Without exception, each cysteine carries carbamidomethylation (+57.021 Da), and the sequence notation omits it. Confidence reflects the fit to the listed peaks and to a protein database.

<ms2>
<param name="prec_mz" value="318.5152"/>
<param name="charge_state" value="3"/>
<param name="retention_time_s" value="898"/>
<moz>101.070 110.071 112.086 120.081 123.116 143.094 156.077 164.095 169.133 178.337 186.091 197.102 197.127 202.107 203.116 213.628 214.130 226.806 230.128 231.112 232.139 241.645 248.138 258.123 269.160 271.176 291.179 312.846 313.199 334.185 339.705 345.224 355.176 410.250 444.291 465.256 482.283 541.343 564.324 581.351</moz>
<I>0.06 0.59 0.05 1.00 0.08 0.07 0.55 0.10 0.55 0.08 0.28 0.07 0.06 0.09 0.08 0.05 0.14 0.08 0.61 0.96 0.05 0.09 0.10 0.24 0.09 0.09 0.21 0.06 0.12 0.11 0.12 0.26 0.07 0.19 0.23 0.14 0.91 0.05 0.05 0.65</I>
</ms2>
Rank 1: QFPVGRIH
Posterior probability: 0.99
PTMs: none
Molecular formula: C44H68N14O10
Calculated mass: 952.5243 Da
Mass error: -0.5 ppm
Intensity explained: 66%
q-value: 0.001
Neutral mass: 952.524 Da
Interpreted peaks: a1 101.070, H immonium 110.071, R-NH3 immonium 112.086, F immonium 120.081, y1 156.077, int PV-CO 169.133, int PV 197.127, int GR 214.130, y6^3 226.806, y4^2 241.645, a2 248.138, b2-H2O 258.123, y2 269.160, y5^2 291.179, int VGR 313.199, b6-H2O^2 334.185, y6^2 339.705, b3-H2O 355.176, int PVGR 410.250, y4-NH3 465.256, y4 482.283, y5-NH3 564.324, y5 581.351

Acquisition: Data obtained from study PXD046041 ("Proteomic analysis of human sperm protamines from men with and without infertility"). The sample analysed here came from Homo sapiens. The proteins underwent chymotrypsin digestion. Instrument for these spectra: Orbitrap Fusion Lumos.